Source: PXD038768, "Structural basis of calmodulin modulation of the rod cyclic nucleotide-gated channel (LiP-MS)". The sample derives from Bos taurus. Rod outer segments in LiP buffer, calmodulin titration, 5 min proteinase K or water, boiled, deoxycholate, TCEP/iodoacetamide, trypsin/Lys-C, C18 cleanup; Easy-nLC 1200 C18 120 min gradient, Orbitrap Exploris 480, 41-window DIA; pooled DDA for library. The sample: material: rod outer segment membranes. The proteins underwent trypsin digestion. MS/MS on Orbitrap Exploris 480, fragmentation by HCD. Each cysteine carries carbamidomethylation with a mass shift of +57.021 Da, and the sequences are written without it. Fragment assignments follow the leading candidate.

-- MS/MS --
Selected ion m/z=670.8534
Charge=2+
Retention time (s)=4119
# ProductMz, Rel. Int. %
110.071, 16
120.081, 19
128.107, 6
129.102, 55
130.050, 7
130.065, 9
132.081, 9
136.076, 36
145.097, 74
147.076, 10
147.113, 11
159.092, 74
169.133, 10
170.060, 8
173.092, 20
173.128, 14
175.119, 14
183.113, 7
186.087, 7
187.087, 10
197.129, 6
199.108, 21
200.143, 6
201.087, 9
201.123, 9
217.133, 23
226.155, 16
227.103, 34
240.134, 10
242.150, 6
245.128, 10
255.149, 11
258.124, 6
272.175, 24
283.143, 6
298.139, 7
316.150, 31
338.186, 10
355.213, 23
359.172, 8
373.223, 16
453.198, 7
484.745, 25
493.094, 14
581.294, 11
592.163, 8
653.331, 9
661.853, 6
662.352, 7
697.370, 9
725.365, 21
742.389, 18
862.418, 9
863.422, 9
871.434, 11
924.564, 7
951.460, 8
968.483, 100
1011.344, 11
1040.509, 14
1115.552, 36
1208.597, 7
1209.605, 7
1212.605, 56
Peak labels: {"imm F": 120.081, "imm Y": 136.076, "y1+": 175.119, "b2+": 226.155, "b3-H2O+": 355.213, "b3+": 373.223, "y7++": 484.745, "parent-H2O++": 661.853, "parent-H2O++ isotope": 662.352, "y5-NH3+": 725.365, "y5+": 742.389, "y6+": 871.434, "y7-NH3+": 951.460, "y7+": 968.483, "y8+": 1115.552, "y9+": 1212.605}
Proposed peptide: KPFPEYLYQR (confidence 99%)
Elemental formula: C65H93N15O16; Calculated mass: 1339.6925 Da; Explained intensity: 37%; Bond coverage: 6 of 9; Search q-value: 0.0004; Protein: Dihydropyrimidinase-related protein 1 (CRMP1, A0AAA9TEG5); Location: 586-595; Organism: Bos taurus